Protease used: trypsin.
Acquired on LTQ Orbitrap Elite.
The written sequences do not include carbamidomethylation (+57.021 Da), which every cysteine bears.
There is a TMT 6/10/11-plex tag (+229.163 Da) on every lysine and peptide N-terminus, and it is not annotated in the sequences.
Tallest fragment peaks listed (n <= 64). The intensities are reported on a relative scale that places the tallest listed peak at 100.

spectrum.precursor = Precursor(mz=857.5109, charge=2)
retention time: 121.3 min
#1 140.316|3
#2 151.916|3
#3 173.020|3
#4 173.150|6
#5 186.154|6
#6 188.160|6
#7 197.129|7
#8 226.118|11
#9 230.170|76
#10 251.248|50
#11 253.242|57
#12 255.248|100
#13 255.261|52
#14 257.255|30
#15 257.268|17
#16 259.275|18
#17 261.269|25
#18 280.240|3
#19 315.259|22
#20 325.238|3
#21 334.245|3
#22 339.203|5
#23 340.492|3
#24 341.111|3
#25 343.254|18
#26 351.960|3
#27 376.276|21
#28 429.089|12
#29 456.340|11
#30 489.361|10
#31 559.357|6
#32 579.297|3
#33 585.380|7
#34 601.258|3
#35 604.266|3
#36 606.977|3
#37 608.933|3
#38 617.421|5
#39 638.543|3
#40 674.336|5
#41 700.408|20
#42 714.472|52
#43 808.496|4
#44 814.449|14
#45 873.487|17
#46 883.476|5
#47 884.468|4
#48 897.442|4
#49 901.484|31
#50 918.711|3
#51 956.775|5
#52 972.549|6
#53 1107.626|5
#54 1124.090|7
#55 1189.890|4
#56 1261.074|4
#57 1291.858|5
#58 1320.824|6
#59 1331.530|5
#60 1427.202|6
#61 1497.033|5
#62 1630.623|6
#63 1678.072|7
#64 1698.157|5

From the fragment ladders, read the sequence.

Since the precursor at m/z 857.5109 has charge 2+, its neutral mass is 1713.007 Da.

y series, C-terminal residue first, counted from water plus a proton (19.018):
y1 376.276: +357.258 = K(+229.16)
y2 489.361: +113.085 = L/I
y3 617.421: +128.060 = Q
y4 714.472: +97.051 = P
The gap from the last y ion to the whole peptide (MH+) is 999.54, which corresponds to a gap that this step does not resolve

Beginning at a proton (1.007), read the b ions from the N-terminus:
b1 343.254: +342.247 = L/I with the terminal +229.16
b2 456.340: +113.086 = L/I
b3 585.380: +129.040 = E
b4 700.408: +115.028 = D
b5 814.449: +114.041 = N
b6 901.484: +87.035 = S

Across the two ladders, b 901.484 to the complement of y 714.472: 99.07 = V

Sequence matched: ILEDNSVPQIK (theoretical mass 1713.008 Da). The masses do not tell L from I, so that choice is not read from the ladders.

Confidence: near certain
Peak annotations:
230.17 → intact tag
714.47 → y4
901.48 → b6
315.26 → a1
376.28 → y1
700.41 → b4
343.25 → b1
873.49 → a6
814.45 → b5
456.34 → b2
489.36 → y2
585.38 → b3
883.48 → b6-H2O
339.20 → internal PQI
617.42 → y3